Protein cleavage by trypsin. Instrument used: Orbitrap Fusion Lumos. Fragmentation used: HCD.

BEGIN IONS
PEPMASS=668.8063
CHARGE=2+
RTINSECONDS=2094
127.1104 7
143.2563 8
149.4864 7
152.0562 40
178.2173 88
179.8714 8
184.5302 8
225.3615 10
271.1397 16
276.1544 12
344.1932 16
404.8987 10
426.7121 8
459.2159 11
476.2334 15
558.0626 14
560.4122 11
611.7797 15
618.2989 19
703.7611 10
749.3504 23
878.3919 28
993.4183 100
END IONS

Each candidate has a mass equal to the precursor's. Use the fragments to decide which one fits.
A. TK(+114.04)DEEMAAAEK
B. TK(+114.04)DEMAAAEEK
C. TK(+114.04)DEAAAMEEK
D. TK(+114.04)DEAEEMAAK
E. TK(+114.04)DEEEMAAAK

TK(+114.04)DEMAAAEEK, choice B. A count of matched b and y ions gives 6 for A, 8 for B, 6 for C, 5 for D and 5 for E.

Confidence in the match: 99%
Labelled peaks: 276.1544 y2; 476.2334 y4; 618.2989 y6; 749.3504 y7; 878.3919 y8; 993.4183 y9; 344.1932 b2; 459.2159 b3